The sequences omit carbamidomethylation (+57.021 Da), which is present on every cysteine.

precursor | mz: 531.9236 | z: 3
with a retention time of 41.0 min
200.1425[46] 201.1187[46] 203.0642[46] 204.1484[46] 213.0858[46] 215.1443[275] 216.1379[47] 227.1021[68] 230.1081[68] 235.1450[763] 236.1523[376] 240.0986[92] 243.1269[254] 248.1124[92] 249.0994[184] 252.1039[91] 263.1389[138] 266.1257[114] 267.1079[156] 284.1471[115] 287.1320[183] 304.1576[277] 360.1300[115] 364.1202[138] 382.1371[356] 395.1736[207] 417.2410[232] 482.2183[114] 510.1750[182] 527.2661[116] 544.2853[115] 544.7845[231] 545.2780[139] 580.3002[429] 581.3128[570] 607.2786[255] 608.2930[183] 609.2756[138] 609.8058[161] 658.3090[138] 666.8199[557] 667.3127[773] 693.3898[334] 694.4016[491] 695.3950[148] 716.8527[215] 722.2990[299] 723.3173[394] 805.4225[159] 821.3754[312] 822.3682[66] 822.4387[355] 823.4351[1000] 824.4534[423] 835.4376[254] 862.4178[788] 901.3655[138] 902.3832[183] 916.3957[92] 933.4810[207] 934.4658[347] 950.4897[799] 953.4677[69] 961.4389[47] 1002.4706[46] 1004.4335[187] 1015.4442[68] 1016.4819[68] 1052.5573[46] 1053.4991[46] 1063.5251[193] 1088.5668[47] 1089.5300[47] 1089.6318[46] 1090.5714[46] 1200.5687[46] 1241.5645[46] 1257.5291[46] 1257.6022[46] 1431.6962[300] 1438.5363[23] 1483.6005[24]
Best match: YVDEHQELYIER
Conf.: very high
Modifications: none
Calculated mass: 1592.7471 Da
Intensity explained: 26%
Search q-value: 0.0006
Measured neutral mass: 1592.749 Da
Fragment matches: y2 +ER = 304.1576 | y3 +I = 417.2410 | y4 +Y = 580.3002 | y5 +L = 693.3898 | y6 +E = 822.4387 | y7 +Q = 950.4897 | y8(2+) +H = 544.2853 | b2 +YV = 263.1389 | b7 = 901.3655 | y2-NH3 = 287.1320 | y6-NH3 = 805.4225 | y7-NH3 = 933.4810 | a2 = 235.1450 | DEH internal = 382.1371

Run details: Derived from Oncorhynchus mykiss. Experimental condition: material: posterior intestinal mucosa; treatment: Yersinia ruckeri biotype 1 (CSF007-82) bath exposure; time: 3 days post exposure; extract: FASP tryptic digest. For digestion, trypsin was used. Data were collected on TripleTOF 5600.